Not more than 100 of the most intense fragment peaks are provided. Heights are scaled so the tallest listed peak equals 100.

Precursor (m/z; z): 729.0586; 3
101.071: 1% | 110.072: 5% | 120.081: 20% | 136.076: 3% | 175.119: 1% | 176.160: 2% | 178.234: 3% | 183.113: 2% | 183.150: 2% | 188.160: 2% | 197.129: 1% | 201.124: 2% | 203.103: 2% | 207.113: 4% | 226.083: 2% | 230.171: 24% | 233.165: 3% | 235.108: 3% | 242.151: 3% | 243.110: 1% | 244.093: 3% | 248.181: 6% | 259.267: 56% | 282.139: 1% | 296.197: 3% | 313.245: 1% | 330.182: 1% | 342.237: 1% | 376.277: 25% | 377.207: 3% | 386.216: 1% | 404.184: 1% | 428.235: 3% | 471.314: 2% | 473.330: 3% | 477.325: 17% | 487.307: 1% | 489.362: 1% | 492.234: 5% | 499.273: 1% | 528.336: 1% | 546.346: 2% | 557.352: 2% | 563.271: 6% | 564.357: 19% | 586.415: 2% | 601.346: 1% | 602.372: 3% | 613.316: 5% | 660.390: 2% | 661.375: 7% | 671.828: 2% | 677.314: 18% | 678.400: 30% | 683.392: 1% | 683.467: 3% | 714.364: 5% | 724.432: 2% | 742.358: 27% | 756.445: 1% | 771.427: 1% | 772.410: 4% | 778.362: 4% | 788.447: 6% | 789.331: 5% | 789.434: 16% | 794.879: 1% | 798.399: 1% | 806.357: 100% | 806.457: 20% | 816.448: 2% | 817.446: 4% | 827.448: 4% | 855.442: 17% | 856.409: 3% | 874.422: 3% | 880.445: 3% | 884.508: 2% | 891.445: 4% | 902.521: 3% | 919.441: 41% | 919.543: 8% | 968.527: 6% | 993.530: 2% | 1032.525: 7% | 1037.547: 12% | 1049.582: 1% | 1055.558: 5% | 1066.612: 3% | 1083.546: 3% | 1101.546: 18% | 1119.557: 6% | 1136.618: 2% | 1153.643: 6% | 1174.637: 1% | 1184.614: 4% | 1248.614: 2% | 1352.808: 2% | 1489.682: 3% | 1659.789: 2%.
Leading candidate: [TMT6plex]-M[Oxidation]DANEIISFIQNSTK[TMT6plex]
Confidence: 0.99
Lower-ranked matches: none found
Modifications: a TMT 6/10/11-plex tag on the N-terminus, oxidation on M1 and a TMT 6/10/11-plex tag on K15
Molecular formula: C89[13C]8H159N21[15N]2O31S
Calculated monoisotopic mass: 2184.1502 Da
Intensity explained: 73%
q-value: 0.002
Source protein: 2,3,4,5-tetrahydropyridine-2,6-dicarboxylate N-acetyltransferase (dapH, O34981)
Residues: 4-18
Observed mass: 2184.154 Da
Termini: one end was not made by the enzyme
Order not shown by the fragments: none
Fragment ions:
m/z 101.071: immonium Q
m/z 120.081: immonium F
m/z 183.113: internal IS-H2O
m/z 201.124: internal IS
m/z 207.113: internal SF-CO
m/z 226.083: internal NE-H2O
m/z 230.171: cleaved tag
m/z 235.108: internal SF
m/z 242.151: internal IQ
m/z 243.110: internal QN
m/z 244.093: internal NE
m/z 376.277: y1
m/z 377.207: b1
m/z 428.235: b2-CH4SO
m/z 477.325: y2
m/z 492.234: b2
m/z 499.273: b3-CH4SO
m/z 546.346: y3-H2O
m/z 563.271: b3
m/z 564.357: y3
m/z 613.316: b4-CH4SO
m/z 660.390: y4-H2O
m/z 661.375: y4-NH3
m/z 677.314: b4
m/z 678.400: y4
m/z 742.358: b5-CH4SO
m/z 778.362: a5
m/z 788.447: y5-H2O
m/z 789.331: b5-NH3
m/z 789.434: y5-NH3
m/z 806.357: b5
m/z 806.457: y5
m/z 855.442: b6-CH4SO
m/z 891.445: a6
m/z 902.521: y6-NH3
m/z 919.441: b6
m/z 919.543: y6
m/z 968.527: b7-CH4SO
m/z 1032.525: b7
m/z 1049.582: y7-NH3
m/z 1055.558: b8-CH4SO
m/z 1066.612: y7
m/z 1101.546: b8-H2O
m/z 1119.557: b8
m/z 1136.618: y8-NH3
m/z 1153.643: y8
m/z 1248.614: b9-H2O

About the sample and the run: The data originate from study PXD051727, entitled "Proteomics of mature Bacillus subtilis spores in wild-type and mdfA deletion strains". Sample organism: Bacillus subtilis PY79. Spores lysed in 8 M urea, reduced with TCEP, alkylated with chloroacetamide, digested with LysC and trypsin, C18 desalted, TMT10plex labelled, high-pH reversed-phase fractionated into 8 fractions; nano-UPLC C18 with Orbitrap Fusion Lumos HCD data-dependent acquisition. The digestion used trypsin.